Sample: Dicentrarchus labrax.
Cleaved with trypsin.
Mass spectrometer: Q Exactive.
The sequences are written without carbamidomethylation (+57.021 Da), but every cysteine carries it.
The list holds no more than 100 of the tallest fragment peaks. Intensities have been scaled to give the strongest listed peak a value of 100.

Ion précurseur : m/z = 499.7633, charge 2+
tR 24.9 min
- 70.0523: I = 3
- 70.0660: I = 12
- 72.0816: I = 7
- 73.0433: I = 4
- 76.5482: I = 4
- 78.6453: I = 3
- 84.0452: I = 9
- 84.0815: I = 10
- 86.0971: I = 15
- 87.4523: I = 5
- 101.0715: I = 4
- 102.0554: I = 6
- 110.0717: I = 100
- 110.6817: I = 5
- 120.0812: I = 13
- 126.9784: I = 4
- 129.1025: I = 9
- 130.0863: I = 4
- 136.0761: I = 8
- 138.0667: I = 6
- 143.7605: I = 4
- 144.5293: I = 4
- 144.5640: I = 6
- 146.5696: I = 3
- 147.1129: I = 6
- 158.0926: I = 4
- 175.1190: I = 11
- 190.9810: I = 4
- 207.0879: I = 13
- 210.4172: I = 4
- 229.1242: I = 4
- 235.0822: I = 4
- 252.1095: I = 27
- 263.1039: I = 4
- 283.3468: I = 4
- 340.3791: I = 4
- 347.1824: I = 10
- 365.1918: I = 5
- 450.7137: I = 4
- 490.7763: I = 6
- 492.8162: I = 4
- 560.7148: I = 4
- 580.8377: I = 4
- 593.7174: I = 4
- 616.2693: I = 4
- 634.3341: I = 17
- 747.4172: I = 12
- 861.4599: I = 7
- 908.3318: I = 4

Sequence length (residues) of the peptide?
The peptide has 9 residues.

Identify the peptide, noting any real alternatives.
HNIGMAISR
Match confidence: 99%

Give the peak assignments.
  175.1190 y1
  634.3341 y6
  747.4172 y7
  861.4599 y8
  252.1095 b2
  365.1918 b3
  158.0926 y1-NH3
  235.0822 b2-NH3
  347.1824 b3-H2O
  86.0971 Imm-L/I
  110.0717 Imm-H

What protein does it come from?
Alpha-1,6-mannosyl-glycoprotein 2-beta-N-acetylglucosaminyltransferase (LOC127368521, A0A8C4NJV1), residues 280 to 288.

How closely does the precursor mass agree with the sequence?
Compared with the calculated m/z (499.7636), the error amounts to -0.7 ppm.